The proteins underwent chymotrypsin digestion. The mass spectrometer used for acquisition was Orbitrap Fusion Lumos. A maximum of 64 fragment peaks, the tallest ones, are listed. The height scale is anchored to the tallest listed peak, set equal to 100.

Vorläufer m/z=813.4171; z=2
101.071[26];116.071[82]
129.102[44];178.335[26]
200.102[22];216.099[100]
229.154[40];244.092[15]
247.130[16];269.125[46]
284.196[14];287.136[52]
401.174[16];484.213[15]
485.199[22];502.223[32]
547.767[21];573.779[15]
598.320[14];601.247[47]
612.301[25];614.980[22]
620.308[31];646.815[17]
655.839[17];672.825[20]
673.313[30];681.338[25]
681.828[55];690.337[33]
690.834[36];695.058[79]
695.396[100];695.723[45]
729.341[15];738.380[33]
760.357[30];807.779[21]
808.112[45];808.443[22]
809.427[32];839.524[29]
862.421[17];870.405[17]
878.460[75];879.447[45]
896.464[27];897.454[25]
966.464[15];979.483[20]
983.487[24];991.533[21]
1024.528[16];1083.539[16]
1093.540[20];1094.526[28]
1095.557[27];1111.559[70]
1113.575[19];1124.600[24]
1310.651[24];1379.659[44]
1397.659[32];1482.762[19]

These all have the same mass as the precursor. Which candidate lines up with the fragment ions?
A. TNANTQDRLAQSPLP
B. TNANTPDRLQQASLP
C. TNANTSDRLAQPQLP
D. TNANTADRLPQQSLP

B, that is, TNANTPDRLQQASLP.

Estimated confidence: confident, 99%
Fragment matches: Imm-Q 101.071 | y1 116.071 | int QA 200.102 | b2 216.099 | y2 229.154 | b3-H2O 269.125 | b3 287.136 | b4 401.174 | b5-H2O 484.213 | b5-NH3 485.199 | b5 502.223 | b10-NH3 2+ 547.767 | b11 2+ 620.308 | b12-H2O 2+ 646.815 | b12 2+ 655.839 | b13-H2O 2+ 690.337 | b13-NH3 2+ 690.834 | b8 870.405 | b9-NH3 966.464 | b9 983.487 | b10-H2O 1093.540 | b10-NH3 1094.526 | b10 1111.559 | y10 1124.600 | b12 1310.651 | b13-H2O 1379.659 | b13 1397.659